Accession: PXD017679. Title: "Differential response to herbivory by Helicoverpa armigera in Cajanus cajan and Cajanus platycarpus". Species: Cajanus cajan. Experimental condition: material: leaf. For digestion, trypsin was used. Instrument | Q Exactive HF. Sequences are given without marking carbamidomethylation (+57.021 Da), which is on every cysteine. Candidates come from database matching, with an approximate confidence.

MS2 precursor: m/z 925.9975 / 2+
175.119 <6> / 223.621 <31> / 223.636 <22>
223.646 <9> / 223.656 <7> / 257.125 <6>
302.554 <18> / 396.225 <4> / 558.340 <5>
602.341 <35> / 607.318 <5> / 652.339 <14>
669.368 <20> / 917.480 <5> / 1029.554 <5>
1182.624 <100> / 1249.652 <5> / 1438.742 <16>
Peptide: KGVQGAQPGPTLDWIQR, 0.90
Mods: none; Chemical formula: C82H131N25O24; Monoisotopic mass: 1849.9799 Da; Share of listed intensity explained: 68%; Residues whose order the peaks leave open: K1-Q4, G5-Q7, P8-D13, W14-Q16
Peak assignments:
- 175.119: y1
- 257.125: internal QGA
- 396.225: b4-NH3
- 602.341: y4
- 652.339: b7-NH3
- 669.368: b7
- 917.480: prec-NH3 2+
- 1182.624: y10
- 1249.652: b13
- 1438.742: y13